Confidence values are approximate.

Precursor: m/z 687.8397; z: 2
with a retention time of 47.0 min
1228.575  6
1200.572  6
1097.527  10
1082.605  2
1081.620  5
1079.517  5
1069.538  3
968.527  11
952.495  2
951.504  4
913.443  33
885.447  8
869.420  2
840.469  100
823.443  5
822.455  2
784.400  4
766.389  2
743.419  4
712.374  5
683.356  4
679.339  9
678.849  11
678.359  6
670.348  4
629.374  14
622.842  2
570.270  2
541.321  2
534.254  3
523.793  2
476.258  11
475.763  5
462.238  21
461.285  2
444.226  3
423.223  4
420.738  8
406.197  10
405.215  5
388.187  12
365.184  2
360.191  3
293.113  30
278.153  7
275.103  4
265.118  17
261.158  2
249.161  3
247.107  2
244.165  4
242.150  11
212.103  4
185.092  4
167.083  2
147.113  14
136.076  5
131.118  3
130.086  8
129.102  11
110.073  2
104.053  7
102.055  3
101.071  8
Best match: RYSYLTEPSMK
Probability correct: 99%
Other contenders: none
PTMs: none
Chemical formula: C61H95N15O19S
Mass error: -0.1 ppm
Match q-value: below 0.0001
Protein: 480-kDa ankyrinG (Ank3, W6PPR4)
Observed mass: 1373.665 Da
Order taken from the database: R1-Y4
Identified fragments: {"imm E": 102.06, "imm M": 104.05, "y1-H2O": 129.10, "y1-NH3": 130.09, "imm Y": 136.08, "y1": 147.11, "y2": 278.15, "y3": 365.18, "y4-H2O": 444.23, "y4": 462.24, "b4": 570.27, "b5": 683.36, "b6-H2O": 766.39, "b6": 784.40, "a7": 885.45, "b7": 913.44, "a9": 1069.54, "b9-H2O": 1079.52, "b9": 1097.53, "y10-H2O": 1200.57, "b10": 1228.58}

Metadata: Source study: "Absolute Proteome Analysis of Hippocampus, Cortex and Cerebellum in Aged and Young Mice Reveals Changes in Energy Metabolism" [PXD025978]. Sample from Mus musculus. Label-free total protein approach proteomics comparing young (1 month) and aged (22 month) mouse brains. Hippocampus, frontal cortex and cerebellum from five animals per age group were analysed to assess age-related changes in energy metabolism and neurotransmission proteins. Conditions of this sample: strain: C57BL/10J; extract: SDS lysate, MED FASP LysC and trypsin digest. Digestion of the proteins employed trypsin. Measured on Q Exactive HF (HCD).